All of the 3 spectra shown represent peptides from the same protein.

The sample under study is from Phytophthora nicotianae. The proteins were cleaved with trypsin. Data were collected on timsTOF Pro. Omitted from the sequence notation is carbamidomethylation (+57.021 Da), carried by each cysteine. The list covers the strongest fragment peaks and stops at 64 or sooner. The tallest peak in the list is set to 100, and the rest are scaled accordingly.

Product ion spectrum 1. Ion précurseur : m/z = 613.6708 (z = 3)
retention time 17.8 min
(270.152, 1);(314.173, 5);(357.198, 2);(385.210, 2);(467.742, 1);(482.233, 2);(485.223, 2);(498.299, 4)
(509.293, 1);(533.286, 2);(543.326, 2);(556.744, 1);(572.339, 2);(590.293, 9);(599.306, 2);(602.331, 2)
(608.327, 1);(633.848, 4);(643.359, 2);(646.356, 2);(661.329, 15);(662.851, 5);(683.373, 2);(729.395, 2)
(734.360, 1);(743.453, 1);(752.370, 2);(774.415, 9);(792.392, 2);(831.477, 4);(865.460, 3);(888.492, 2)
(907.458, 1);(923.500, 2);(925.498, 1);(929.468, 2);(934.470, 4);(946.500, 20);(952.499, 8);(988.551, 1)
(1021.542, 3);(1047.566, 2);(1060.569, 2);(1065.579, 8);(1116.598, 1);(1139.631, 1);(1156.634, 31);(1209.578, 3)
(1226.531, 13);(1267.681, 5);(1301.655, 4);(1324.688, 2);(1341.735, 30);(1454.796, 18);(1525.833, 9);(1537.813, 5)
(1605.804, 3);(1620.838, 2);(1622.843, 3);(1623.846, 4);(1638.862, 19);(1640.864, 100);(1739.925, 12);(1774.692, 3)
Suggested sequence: VVDALGQPIDGKGQINSK (confidence 0.99)
Peak labels: 314.173 = b3, 385.210 = b4, 498.299 = b5, 633.848 = y12-H2O(2+), 646.356 = y6, 662.851 = y13-NH3(2+), 683.373 = b7, 831.477 = y8, 929.468 = y9-NH3, 946.500 = y9, 1047.566 = b11-H2O, 1156.634 = y11, 1267.681 = y12-NH3, 1324.688 = y13-NH3, 1341.735 = y13, 1454.796 = y14, 1525.833 = y15, 1622.843 = y16-H2O, 1623.846 = y16-NH3, 1640.864 = y16, 1739.925 = y17

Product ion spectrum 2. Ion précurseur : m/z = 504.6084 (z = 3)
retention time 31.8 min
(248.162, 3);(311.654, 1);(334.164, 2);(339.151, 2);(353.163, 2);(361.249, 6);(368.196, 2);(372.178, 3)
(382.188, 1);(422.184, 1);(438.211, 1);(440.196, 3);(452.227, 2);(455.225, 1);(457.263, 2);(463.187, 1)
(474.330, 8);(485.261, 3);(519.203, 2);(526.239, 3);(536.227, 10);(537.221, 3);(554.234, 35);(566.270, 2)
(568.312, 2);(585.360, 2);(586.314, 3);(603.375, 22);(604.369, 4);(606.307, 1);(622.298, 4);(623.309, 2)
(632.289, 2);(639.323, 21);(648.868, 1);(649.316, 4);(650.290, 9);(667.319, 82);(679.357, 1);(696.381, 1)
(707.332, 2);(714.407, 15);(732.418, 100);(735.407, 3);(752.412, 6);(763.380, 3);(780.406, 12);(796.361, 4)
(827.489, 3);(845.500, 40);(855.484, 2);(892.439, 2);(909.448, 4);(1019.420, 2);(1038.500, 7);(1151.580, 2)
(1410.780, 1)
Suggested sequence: TNHSNILEEILTK (confidence 0.99)
Peak labels: 248.162 = y2, 334.164 = b6(2+), 353.163 = b3, 361.249 = y3, 372.178 = LEE internal, 382.188 = b7-NH3(2+), 422.184 = b4-H2O, 440.196 = b4, 452.227 = HSNI internal, 455.225 = b8(2+), 474.330 = y4, 485.261 = ILEE internal, 526.239 = a5, 536.227 = b5-H2O, 554.234 = b5, 585.360 = y5-H2O, 603.375 = y5, 639.323 = a6, 648.868 = y11(2+), 649.316 = b6-H2O, 650.290 = b6-NH3, 667.319 = b6, 714.407 = y6-H2O, 732.418 = y6, 752.412 = a7, 763.380 = b7-NH3, 780.406 = b7, 827.489 = y7-H2O, 845.500 = y7, 892.439 = b8-NH3, 909.448 = b8, 1038.500 = b9, 1151.580 = b10, 1410.780 = y12

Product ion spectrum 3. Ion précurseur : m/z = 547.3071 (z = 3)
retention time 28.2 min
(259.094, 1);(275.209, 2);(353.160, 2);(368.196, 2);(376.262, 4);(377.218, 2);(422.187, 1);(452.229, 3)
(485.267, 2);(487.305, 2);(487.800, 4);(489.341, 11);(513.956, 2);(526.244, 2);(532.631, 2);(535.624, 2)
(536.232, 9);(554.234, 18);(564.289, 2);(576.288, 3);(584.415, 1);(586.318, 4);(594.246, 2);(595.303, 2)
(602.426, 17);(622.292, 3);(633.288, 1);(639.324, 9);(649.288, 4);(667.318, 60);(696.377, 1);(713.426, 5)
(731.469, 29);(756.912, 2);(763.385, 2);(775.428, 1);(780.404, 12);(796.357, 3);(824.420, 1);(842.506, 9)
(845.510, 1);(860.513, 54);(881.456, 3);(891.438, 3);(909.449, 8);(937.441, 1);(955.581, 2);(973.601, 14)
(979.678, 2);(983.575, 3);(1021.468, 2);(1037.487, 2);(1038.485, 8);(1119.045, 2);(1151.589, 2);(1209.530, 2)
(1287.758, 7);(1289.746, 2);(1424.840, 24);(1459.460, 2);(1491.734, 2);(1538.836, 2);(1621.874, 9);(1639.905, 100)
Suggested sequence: TNHSNILEEILTKK (confidence 0.99)
Peak labels: 259.094 = EE internal, 275.209 = y2, 353.160 = b3, 376.262 = y3, 452.229 = HSNI internal, 487.305 = y8(2+), 489.341 = y4, 554.234 = b5, 576.288 = b10(2+), 584.415 = y5-H2O, 602.426 = y5, 639.324 = a6, 667.318 = b6, 731.469 = y6, 763.385 = b7-NH3, 780.404 = b7, 842.506 = y7-H2O, 860.513 = y7, 881.456 = a8, 891.438 = b8-H2O, 909.449 = b8, 955.581 = y8-H2O, 973.601 = y8, 1021.468 = b9-NH3, 1038.485 = b9, 1151.589 = b10, 1287.758 = y11, 1639.905 = prec

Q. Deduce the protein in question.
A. ATP synthase subunit alpha (atp1, A0A222AK68).

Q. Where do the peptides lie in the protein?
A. VVDALGQPIDGKGQINSK (105-122), TNHSNILEEILTK (472-484), TNHSNILEEILTKK (472-485).

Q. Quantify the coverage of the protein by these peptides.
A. 6%, that is 32 of 509 residues.